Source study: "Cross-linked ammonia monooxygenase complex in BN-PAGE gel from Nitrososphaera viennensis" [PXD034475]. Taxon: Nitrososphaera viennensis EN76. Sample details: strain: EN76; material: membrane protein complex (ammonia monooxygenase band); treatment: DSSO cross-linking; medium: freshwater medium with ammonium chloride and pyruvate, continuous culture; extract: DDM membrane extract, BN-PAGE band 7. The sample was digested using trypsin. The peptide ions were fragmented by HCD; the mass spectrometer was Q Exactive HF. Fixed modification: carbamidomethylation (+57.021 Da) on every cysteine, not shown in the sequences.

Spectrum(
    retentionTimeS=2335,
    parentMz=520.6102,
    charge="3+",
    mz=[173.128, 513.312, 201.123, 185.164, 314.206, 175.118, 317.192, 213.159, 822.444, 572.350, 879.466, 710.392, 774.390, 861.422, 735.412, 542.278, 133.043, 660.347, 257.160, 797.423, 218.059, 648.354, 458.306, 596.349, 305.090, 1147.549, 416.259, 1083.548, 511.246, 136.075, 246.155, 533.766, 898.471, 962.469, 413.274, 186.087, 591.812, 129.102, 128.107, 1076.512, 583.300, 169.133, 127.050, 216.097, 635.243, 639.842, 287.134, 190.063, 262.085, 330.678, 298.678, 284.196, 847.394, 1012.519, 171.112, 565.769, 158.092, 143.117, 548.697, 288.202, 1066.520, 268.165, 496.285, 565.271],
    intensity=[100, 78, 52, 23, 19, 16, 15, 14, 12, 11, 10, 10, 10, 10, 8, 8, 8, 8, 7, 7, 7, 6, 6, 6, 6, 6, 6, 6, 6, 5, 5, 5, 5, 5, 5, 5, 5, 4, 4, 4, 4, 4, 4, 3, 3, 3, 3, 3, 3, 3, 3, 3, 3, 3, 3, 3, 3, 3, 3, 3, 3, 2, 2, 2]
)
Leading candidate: TVLVANTSNM(ox)PVAAR (confidence 0.99)
Modified residues: oxidation on M10; Formula: C65H114N20O22S; Theoretical neutral mass: 1558.8137 Da; Explained intensity: 76%; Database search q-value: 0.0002; Observed mass: 1558.809 Da
Peak labels: [(143.117, "int. VA-CO"), (158.092, "y(1)-NH3"), (171.112, "int. VA"), (173.128, "a(2)"), (175.118, "y(1)"), (185.164, "int. VL-CO"), (186.087, "int. AN"), (201.123, "b(2)"), (213.159, "int. VL"), (216.097, "int. NT"), (246.155, "y(2)"), (257.160, "y(5) 2+"), (262.085, "int. NM(ox)"), (268.165, "int. PVA"), (284.196, "int. LVA"), (287.134, "int. ANT"), (298.678, "y(6)-CH4SO 2+"), (314.206, "b(3)"), (317.192, "y(3)"), (330.678, "y(6) 2+"), (413.274, "b(4)"), (416.259, "y(4)"), (496.285, "y(5)-NH3"), (513.312, "y(5)"), (565.271, "y(11)-H2O 2+"), (565.769, "y(11)-NH3 2+"), (596.349, "y(6)-CH4SO"), (660.347, "y(6)"), (710.392, "y(7)-CH4SO"), (774.390, "y(7)"), (797.423, "y(8)-CH4SO"), (861.422, "y(8)"), (898.471, "y(9)-CH4SO"), (962.469, "y(9)"), (1012.519, "y(10)-CH4SO"), (1076.512, "y(10)"), (1083.548, "y(11)-CH4SO"), (1147.549, "y(11)")]